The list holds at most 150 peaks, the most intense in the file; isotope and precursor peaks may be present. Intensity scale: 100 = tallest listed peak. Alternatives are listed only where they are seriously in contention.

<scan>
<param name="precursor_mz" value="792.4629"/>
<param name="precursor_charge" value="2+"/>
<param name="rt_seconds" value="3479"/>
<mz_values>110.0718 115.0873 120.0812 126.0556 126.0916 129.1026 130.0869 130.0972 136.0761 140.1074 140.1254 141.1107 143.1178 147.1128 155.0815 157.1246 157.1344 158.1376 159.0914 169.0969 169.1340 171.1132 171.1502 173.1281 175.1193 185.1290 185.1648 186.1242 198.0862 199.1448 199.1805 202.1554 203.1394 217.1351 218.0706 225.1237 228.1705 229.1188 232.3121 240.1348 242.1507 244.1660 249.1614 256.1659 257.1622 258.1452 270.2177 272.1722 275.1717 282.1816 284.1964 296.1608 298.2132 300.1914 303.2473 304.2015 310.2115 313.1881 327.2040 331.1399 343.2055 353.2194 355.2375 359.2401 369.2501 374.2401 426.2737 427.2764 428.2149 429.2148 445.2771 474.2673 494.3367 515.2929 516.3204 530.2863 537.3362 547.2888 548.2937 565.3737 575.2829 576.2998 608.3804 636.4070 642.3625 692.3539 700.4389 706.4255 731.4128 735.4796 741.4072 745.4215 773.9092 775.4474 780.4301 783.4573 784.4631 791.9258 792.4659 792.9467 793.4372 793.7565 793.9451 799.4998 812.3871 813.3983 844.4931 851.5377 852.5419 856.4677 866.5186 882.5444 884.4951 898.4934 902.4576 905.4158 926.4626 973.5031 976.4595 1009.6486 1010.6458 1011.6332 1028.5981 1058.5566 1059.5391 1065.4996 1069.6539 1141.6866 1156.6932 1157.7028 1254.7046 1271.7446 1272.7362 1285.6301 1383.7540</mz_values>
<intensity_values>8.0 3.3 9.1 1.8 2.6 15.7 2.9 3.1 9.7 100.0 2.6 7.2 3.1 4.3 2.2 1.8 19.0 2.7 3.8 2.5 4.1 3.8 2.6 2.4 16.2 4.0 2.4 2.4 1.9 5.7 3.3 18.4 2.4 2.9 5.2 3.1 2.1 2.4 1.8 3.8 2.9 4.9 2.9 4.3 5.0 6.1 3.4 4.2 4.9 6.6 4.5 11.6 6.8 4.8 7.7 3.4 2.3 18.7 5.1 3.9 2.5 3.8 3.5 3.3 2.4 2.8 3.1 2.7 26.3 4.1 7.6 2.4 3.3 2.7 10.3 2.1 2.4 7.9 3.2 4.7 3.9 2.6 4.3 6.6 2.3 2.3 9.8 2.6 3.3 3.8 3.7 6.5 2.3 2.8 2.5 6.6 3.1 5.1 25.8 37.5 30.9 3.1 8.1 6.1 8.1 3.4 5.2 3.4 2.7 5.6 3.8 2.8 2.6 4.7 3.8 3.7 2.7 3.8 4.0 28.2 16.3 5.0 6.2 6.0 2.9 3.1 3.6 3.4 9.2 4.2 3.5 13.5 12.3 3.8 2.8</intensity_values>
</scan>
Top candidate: K(prop)QDFPLVK(prop)AAVQK
Certainty: high
Competing matches: -
Chemical formula: C74H122N18O20; Monoisotopic mass: 1582.9083 Da; Precursor mass error: +1.9 ppm; Explained intensity: 37%; Bond coverage: 10 of 12; Protein: V-type proton ATPase subunit E 1 (ATP6V1E1, P36543); Protein positions: 138-150
Peak assignments: 1009.6486 is y9, 428.2149 is b3, 792.4659 is precursor(2+), 157.1344 is a1, 313.1881 is b2, 1010.6458 is y9+i, 129.1026 is y1-18, 1271.7446 is y11, 296.1608 is b2-17, 516.3204 is y5, 700.4389 is y6, 1156.6932 is y10, 120.0812 is immonium F, 547.2888 is a4, 445.2771 is y4, 636.4070 is internal PLVK(prop)AA, 783.4573 is precursor-18(2+), 799.4998 is y7, 258.1452 is y2-17, 327.2040 is internal K(prop)AA, 257.1622 is y2-18, 275.1717 is y2, 565.3737 is internal PLVK(prop)A, 147.1128 is y1, 1157.7028 is y10+i, 429.2148 is b3+i, 575.2829 is b4, 1254.7046 is y11-17, 355.2375 is internal VK(prop)A, 494.3367 is internal PLVK(prop), 548.2937 is a4+i, 426.2737 is internal VK(prop)AA, 130.0869 is y1-17, 242.1507 is internal AAV, 374.2401 is y3, 158.1376 is a1+i, 884.4951 is b7, 310.2115 is internal PLV

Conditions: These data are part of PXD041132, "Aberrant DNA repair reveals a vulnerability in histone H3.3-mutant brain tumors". The biological source of the sample is Homo sapiens. Sample conditions: strain: U2OS; material: cells (histone gel bands from total extract). Proteins were subjected to digestion with trypsin. The instrument was Q Exactive HF, and the fragmentation method was HCD.